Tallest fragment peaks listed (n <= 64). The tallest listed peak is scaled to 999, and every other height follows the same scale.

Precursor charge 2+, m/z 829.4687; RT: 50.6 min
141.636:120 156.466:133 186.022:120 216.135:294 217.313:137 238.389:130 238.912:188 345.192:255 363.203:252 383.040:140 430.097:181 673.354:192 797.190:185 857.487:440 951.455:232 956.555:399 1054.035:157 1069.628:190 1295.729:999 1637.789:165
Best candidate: SKFPEIVALAIENAR
Confidence: strong, 90%
Precursor mass error: +1.8 ppm
Matched intensity: 62%
Bond coverage: 6 of 14
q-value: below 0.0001
From protein: U3 small nucleolar RNA-associated protein 21 (UTP21, Q06078)
Location: 409-423
Observed mass: 1656.923 Da
Peak assignments: 216.135 b2 | 345.192 b3-H2O | 363.203 b3 | 673.354 y6 | 857.487 y8 | 956.555 y9 | 1069.628 y10 | 1295.729 y12

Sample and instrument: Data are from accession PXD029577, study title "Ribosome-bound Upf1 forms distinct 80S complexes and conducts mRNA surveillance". Sample from Saccharomyces cerevisiae. Recorded for this sample: method: Orbitrap Fusion Lumos, C-terminal FLAG tag dataset. Digestion was done with trypsin.